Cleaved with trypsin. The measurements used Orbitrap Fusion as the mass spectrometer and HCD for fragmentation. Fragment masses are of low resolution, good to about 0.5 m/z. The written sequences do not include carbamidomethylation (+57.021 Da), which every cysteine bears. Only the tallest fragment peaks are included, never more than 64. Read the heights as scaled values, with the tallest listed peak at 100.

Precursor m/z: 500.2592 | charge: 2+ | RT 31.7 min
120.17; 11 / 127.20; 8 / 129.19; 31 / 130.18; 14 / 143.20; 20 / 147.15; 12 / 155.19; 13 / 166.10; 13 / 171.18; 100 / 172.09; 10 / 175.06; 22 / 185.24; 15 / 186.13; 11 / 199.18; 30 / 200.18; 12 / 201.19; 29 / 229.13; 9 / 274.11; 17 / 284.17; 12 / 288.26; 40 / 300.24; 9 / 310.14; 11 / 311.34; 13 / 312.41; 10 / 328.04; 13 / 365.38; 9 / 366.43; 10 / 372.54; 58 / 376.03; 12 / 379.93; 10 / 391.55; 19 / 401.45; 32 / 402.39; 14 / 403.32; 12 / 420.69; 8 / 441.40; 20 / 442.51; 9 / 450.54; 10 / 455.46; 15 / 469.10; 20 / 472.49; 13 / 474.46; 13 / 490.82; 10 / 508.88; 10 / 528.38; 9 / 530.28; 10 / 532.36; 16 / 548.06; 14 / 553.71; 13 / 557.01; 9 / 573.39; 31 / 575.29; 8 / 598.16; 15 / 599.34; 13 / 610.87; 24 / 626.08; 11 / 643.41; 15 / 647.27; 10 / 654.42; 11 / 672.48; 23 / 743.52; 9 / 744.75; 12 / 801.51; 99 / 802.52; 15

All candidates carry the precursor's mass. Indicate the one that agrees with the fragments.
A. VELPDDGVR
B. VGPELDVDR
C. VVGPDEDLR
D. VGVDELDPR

C

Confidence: 0.99
Marked peaks: y1 175.06 | y2 288.26 | y3 403.32 | y4 532.36 | y5 647.27 | y6++ 372.54 | y7 801.51 | y7++ 401.45 | b2 199.18 | a2 171.18 | y7 13C 802.52